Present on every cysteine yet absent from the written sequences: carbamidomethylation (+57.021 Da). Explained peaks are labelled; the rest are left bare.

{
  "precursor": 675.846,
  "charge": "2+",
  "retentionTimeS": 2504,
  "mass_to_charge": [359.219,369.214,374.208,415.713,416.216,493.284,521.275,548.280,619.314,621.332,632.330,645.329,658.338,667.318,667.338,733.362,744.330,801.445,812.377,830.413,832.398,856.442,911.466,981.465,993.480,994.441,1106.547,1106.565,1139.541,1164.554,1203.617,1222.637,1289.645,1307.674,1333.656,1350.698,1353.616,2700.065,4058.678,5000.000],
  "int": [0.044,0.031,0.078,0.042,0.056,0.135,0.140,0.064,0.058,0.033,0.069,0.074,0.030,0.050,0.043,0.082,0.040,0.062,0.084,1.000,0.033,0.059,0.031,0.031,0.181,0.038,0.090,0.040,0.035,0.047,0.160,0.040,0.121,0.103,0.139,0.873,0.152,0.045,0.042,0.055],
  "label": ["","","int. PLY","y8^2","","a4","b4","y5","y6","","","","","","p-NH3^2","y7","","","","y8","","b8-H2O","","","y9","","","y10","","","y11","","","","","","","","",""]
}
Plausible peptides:
  FPLYPNAASNTR (99%)
Modified residues: none | Elemental formula: C61H91N17O18 | Calculated mass: 1349.6728 Da | Bonds covered: 7 of 11 | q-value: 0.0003 | Protein match: Lipase domain-containing protein (XAT740_LOCUS4758, A0A813V3V2) | Measured neutral mass: 1349.677 Da | Order not fixed by the main ion series: A8-R12

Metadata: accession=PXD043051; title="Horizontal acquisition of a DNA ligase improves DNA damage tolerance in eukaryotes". Sample from Adineta vaga. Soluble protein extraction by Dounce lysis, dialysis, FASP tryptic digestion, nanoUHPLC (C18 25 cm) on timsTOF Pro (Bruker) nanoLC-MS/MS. Conditions of this sample: material: whole animal soluble protein extract. Enzymatic digestion was performed using trypsin. Which instrument? timsTOF Pro.